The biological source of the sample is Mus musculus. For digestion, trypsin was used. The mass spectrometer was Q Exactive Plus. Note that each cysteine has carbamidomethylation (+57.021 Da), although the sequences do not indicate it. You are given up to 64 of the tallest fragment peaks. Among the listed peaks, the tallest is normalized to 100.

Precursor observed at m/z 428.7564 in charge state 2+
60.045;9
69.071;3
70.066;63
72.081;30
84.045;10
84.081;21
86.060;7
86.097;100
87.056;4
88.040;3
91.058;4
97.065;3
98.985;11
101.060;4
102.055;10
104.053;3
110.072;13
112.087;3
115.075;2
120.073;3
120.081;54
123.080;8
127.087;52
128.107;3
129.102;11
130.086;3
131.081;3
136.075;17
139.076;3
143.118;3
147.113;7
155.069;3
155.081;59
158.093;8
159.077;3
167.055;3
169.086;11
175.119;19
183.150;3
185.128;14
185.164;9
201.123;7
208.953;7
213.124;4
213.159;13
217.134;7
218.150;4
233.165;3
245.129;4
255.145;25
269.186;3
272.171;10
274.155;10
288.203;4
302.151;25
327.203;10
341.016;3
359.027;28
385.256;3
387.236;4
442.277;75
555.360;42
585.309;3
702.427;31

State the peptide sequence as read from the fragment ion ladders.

The neutral mass of the precursor (m/z 428.7564, 2+) is 855.498 Da.

Start at 19.018 (water plus a proton) and follow the y series from the C-terminus:
y1 175.119: +156.101 = R
y2 272.171: +97.052 = P
y3 385.256: +113.085 = L/I
y4 442.277: +57.021 = G
y5 555.360: +113.083 = L/I
y6 702.427: +147.067 = F
Delta (MH+ - last y): 154.08 = tentatively G + P, order unknown

b ladder, read from the N-terminal end, beginning with a proton (1.007):
b2 155.081: +154.074 = tentatively G + P, order unknown
b3 302.151: +147.070 = F

Partial sequence: [gap 154.074]FLGLPR. Leu and Ile weigh the same, so both are written L.

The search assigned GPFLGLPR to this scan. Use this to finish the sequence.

Gap 154.074 -> GP (154.074)
The peptide's calculated mass is 855.497 Da.

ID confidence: 0.99
Assignments: 86.097: imm(L/I), 442.277: y4, 70.066: imm(P), 155.081: b2, 120.081: imm(F), 127.087: a2, 555.360: y5, 702.427: y6, 255.145: y2-NH3, 302.151: b3, 175.119: y1, 272.171: y2, 274.155: a3, 158.093: y1-NH3, 217.134: int(PF-CO), 245.129: int(PF), 112.087: imm(R-NH3), 385.256: y3